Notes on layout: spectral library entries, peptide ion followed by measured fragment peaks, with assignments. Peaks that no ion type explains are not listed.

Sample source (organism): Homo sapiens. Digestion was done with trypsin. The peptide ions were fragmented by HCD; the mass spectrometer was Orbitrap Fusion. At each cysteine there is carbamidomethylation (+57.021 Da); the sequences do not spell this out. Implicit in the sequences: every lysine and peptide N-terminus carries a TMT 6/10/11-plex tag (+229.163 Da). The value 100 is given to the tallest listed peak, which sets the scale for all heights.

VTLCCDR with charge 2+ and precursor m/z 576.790
- 112.0869 | 9 (immonium R-NH3)
- 133.0430 | 16 (immonium C(cam))
- 158.0923 | 14 (y1-NH3)
- 175.1189 | 100 (y1)
- 230.1701 | 62 (cleaved tag)
- 273.1194 | 8 (y2-NH3)
- 290.1455 | 5 (y2)
- 301.2436 | 22 (a1)
- 329.2381 | 33 (b1)
- 430.2861 | 22 (b2)
- 433.1500 | 10 (y3-NH3)
- 436.0940 | 6 (int(CCD))
- 450.1765 | 4 (y3)
- 515.3746 | 4 (a3)
- 525.3586 | 4 (b3-H2O)
- 543.3701 | 31 (b3)
- 567.7825 | 10 (precursor-H2O 2+)
- 593.1817 | 11 (y4-NH3)
- 610.2079 | 7 (y4)
- 675.4056 | 7 (a4)
- 703.4009 | 28 (b4)
- 723.2913 | 10 (y5)
- 807.3144 | 4 (y6-NH3)
- 824.3397 | 56 (y6)
- 835.4381 | 5 (a5)
- 863.4312 | 9 (b5)
- 864.4312 | 10 (b5 iso1)
- 978.4597 | 60 (b6)
Certainty: almost certain